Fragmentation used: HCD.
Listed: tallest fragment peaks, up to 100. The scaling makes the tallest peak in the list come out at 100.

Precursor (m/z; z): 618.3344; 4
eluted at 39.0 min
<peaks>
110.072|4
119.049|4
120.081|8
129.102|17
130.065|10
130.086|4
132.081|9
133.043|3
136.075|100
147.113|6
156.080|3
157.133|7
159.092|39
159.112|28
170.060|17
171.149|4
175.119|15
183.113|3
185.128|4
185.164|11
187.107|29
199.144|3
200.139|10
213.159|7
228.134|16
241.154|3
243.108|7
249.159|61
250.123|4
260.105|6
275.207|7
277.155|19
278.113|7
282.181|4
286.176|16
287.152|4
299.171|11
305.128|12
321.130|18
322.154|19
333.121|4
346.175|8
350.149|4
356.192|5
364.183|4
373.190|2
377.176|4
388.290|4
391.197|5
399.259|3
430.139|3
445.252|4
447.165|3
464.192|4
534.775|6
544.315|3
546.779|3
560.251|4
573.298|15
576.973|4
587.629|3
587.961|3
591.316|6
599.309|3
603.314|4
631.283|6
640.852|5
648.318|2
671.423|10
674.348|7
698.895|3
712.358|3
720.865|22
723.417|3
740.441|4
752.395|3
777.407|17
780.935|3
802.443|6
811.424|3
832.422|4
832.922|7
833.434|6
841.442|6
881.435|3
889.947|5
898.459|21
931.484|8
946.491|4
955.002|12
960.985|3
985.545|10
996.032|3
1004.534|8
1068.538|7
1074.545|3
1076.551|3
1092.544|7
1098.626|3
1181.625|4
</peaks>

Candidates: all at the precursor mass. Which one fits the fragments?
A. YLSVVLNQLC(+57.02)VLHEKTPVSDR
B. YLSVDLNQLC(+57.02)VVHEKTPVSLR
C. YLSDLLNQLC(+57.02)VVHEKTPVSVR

Answer: A
b and y ions matched to peaks: 21 for A, 4 for B and 3 for C.

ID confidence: almost certain
Peak identities: 110.072 -> imm(H), 133.043 -> imm(C(cam)), 136.075 -> imm(Y), 159.112 -> int(SV-CO), 171.149 -> int(VV-CO), 175.119 -> y1, 185.164 -> int(VL-CO), 187.107 -> int(SV), 199.144 -> int(VV), 200.139 -> int(LN-CO), 213.159 -> int(VL), 228.134 -> int(LN), 243.108 -> int(NQ), 249.159 -> a2, 260.105 -> int(C(+57.02)V), 277.155 -> b2, 286.176 -> int(SVV), 287.152 -> y5(2+), 346.175 -> b3-H2O, 356.192 -> int(LNQ), 364.183 -> b3, 373.190 -> int(LC(+57.02)V), 377.176 -> y3, 399.259 -> int(LSVV), 534.775 -> y9(2+), 544.315 -> b5-H2O, 573.298 -> y5, 591.316 -> y10(2+), 599.309 -> y15(3+), 640.852 -> y11(2+), 674.348 -> y6, 712.358 -> y12-NH3(2+), 720.865 -> y12(2+), 777.407 -> y13(2+), 802.443 -> y7, 832.422 -> y14-H2O(2+), 832.922 -> y14-NH3(2+), 841.442 -> y14(2+), 889.947 -> y15-NH3(2+), 898.459 -> y15(2+), 931.484 -> y8, 946.491 -> y16-NH3(2+), 955.002 -> y16(2+), 996.032 -> y17-NH3(2+), 1004.534 -> y17(2+), 1068.538 -> y9, 1181.625 -> y10